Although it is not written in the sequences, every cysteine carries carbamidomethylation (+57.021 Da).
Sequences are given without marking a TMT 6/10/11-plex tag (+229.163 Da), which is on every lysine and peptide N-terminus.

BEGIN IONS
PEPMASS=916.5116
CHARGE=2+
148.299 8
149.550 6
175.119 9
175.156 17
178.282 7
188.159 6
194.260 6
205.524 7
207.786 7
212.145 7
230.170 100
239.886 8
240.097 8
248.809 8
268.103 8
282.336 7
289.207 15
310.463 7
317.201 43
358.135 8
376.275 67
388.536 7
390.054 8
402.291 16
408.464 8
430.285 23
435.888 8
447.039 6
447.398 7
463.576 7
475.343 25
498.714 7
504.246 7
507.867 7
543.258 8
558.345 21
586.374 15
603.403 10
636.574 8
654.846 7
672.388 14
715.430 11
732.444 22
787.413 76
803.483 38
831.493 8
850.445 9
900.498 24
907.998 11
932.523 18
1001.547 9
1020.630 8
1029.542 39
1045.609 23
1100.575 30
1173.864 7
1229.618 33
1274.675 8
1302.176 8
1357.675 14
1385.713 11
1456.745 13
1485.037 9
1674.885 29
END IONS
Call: SLQNDLEAEQVK (very strong, 99%)
Modified residues: only the fixed ones | Molecular formula: C73[13C]8H136N18[15N]2O27 | Precursor error: -0.3 ppm | Backbone bonds with an ion: 11 of 11 | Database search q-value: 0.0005 | Neutral mass: 1831.009 Da
Ions assigned: cleaved tag 230.17, b5 787.41, y1 376.28, b1 317.20, b7 1029.54, y5 803.48, b9 1229.62, b8 1100.58, y2 475.34, b6 900.50, b2 430.29, y7 1045.61, y4 732.44, b3 558.35, y6 932.52, a2 402.29, a1 289.21, y3-17 586.37, b4 672.39, b10 1357.68, b11 1456.75, precursor-17^2 908.00, y10-17 1385.71, y3 603.40, a7 1001.55, y9 1274.68, int QND 358.14

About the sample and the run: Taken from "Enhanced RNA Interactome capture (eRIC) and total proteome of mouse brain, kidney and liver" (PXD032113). Sample source (organism): Mus musculus. Recorded for this sample: strain: C57BL/6J; genotype: wild type. Proteins were subjected to digestion with trypsin. Note that the instrument was Orbitrap Fusion Lumos.